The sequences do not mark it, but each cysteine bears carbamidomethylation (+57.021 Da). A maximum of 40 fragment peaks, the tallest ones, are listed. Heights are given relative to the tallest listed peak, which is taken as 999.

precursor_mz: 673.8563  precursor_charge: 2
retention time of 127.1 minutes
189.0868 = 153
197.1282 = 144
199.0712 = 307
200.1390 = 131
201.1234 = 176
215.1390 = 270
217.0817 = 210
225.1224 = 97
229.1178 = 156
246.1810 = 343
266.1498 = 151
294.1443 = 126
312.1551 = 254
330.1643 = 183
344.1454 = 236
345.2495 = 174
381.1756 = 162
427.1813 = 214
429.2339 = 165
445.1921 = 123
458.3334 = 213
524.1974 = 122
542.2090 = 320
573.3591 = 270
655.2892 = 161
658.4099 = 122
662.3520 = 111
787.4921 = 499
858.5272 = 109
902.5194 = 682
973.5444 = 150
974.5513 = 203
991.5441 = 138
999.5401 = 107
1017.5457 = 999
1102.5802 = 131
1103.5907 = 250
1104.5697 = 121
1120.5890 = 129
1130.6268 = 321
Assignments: 1017.55 is y9, 902.52 is y8, 787.49 is y7, 246.18 is y2, 1130.63 is y10, 542.21 is b5-H2O, 199.07 is b2-H2O, 215.14 is internal LT, 573.36 is y5, 312.16 is b3-H2O, 344.15 is internal LDD, 427.18 is b4-H2O, 458.33 is y4, 217.08 is b2, 330.16 is b3, 201.12 is internal SL, 345.25 is y3, 429.23 is internal TN(deam)LV, 655.29 is b6-H2O, 229.12 is internal LD, 189.09 is a2, 197.13 is internal LT-H2O, 445.19 is b4, 999.54 is y9-H2O
Match: ESLDDLTN(deam)LVVK
Estimated confidence: firm
Runners-up: -
Molecular formula: C58H99N13O23
Calculated monoisotopic mass: 1345.6977 Da
Precursor error: +0.3 ppm
Bond coverage: 8 of 11
Protein: Insulin-degrading enzyme (IDE, P14735)
Position in protein: 262-273
Measured neutral mass: 1345.698 Da
Order taken from the database: E1-S2, L6-T7, V11-K12

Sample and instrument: Organism: Homo sapiens. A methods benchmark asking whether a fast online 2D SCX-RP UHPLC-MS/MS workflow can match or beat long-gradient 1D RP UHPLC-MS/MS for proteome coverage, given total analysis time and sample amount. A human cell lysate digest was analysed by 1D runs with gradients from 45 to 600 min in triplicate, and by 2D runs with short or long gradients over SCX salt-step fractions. Recorded for this sample: run type: fraction series; material: cell lysate tryptic digest; method: 2D SCX-RP UHPLC-MS/MS, long gradients; fraction: SCX 10 mM salt step. Protein digestion was performed with trypsin. Note that fragmentation was by HCD.